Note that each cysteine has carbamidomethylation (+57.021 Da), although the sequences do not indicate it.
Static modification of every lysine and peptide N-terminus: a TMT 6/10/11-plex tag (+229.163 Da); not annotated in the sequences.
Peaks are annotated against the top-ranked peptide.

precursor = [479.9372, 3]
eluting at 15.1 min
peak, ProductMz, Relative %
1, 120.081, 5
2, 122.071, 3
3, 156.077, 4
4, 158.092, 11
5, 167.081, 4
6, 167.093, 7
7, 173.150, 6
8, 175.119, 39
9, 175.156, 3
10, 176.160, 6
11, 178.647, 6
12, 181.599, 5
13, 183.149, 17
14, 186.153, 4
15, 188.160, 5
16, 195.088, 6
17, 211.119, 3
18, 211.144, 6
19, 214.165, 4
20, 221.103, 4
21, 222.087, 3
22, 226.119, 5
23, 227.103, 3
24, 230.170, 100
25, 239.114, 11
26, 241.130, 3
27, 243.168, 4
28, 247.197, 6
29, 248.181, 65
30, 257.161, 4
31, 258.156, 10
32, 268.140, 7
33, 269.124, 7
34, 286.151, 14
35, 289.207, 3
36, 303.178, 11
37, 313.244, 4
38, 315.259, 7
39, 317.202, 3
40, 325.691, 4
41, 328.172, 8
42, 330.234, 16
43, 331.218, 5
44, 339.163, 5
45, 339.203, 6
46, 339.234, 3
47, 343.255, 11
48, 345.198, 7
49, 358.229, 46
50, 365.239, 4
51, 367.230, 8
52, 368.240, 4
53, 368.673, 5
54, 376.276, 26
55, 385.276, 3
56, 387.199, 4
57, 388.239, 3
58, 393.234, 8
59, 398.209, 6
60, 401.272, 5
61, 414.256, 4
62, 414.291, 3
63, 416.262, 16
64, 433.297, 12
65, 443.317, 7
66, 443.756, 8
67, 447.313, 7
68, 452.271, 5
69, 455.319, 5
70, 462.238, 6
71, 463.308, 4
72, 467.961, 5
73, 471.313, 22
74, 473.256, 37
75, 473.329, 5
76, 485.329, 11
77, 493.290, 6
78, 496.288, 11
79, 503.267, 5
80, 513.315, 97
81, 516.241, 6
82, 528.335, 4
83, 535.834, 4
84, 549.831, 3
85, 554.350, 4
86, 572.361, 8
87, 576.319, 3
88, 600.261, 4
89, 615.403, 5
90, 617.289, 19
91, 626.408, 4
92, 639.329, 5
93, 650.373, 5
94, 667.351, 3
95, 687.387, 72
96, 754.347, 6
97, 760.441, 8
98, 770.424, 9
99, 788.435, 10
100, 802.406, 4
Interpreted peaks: 158.092 y1-NH3 | 175.119 y1 | 230.170 whole tag | 257.161 y4++ | 286.151 y2-NH3 | 303.178 y2 | 325.691 y5++ | 330.234 a1 | 339.203 internal PIQ | 358.229 b1 | 416.262 y3 | 443.317 a2 | 471.313 b2 | 496.288 y4-NH3 | 503.267 b7-NH3++ | 513.315 y4 | 554.350 b3-H2O | 572.361 b3 | 650.373 y5 | 687.387 b4 | 760.441 a5 | 770.424 b5-H2O | 788.435 b5
Likeliest peptide: QLTDTHPIQR - 99%
Modifications: only the fixed ones
Molecular formula: C59[13C]4H105N18[15N]O19
Monoisotopic mass: 1436.7939 Da
Intensity explained: 49%
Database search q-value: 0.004
Protein match: Radial spoke head component 4A (Rsph4a, D4A8S8)
Location: 342-351
Taxon: Rattus norvegicus

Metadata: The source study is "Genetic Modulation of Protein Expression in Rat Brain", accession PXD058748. Sample origin: Rattus norvegicus. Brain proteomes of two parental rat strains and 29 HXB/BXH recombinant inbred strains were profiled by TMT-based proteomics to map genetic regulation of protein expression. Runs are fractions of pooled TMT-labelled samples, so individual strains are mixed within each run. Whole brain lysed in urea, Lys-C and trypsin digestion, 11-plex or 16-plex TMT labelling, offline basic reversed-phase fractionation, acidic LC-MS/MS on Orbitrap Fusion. Sample conditions: material: whole brain. Proteolytic enzyme: trypsin. Mass spectrometer Orbitrap Fusion, fragmentation HCD.